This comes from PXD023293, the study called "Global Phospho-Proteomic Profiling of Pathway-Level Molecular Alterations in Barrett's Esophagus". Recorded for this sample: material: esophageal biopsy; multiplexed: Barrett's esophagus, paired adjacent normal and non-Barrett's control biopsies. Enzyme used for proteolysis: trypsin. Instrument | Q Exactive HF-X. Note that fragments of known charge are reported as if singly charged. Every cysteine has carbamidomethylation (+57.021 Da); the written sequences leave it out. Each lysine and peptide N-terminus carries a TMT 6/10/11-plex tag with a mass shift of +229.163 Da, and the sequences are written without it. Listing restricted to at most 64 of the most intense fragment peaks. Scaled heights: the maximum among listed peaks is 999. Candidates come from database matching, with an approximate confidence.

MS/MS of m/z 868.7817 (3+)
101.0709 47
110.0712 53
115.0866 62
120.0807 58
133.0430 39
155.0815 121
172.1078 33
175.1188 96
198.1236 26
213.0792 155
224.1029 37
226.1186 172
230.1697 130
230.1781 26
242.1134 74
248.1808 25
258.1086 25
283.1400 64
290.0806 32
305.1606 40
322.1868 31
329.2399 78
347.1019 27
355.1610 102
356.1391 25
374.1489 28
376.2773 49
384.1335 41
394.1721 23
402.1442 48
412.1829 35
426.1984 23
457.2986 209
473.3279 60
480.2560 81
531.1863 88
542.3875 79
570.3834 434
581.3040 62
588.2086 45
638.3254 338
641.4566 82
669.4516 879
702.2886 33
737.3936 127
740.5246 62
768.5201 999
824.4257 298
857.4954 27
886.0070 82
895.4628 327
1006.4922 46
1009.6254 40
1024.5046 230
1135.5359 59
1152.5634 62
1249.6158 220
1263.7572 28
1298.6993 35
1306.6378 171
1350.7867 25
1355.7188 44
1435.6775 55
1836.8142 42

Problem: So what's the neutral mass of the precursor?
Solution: Result 2603.323 Da; calc: (m/z − 1.00728) × 3.

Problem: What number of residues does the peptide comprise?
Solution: The peptide has 23 residues.

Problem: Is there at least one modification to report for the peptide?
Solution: Nope.

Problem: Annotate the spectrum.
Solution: y1 = 175.12 | y2 = 322.19 | y4 = 480.26 | y5 = 581.30 | y6 = 638.33 | y7 = 737.39 | y8 = 824.43 | y9 = 895.46 | y10 = 1024.50 | y11 = 1152.56 | y12 = 1249.62 | y13 = 1306.64 | y14 = 1435.68 | y18 = 1836.81 | b1 = 329.24 | b2 = 457.30 | b3 = 570.38 | b4 = 669.45 | b5 = 768.52 | b8 = 1009.63 | b10 = 1298.70 | b11 = 1355.72 | y2-NH3 = 305.16 | y10-H2O = 1006.49 | y11-NH3 = 1135.54 | a3 = 542.39 | a4 = 641.46 | a5 = 740.52 | int. PG = 155.08 | int. PQ-CO = 198.12 | int. PGS-H2O = 224.10 | int. PQ = 226.12 | int. PGS = 242.11 | int. QE = 258.11 | int. GPQ = 283.14 | int. CE = 290.08 | int. CEG = 347.10 | int. PQE = 355.16 | int. PGSC = 402.14 | int. EGPQ = 412.18 | int. PQEA = 426.20 | int. PGSCE = 531.19 | int. PGSCEG = 588.21 | imm Q = 101.07 | imm F = 120.08 | imm C(cam) = 133.04 | whole tag = 230.17

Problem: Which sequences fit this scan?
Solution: VQLVVPGSCEGPQEASVGTGTFR
Confidence in the match: 99%
Next best: none

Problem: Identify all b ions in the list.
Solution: b1, b2, b3, b4, b5, b8, b10 and b11.

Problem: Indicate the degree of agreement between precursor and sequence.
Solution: Compared with the calculated m/z (868.7812), the error amounts to +0.6 ppm.

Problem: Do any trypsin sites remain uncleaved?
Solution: Zero missed sites.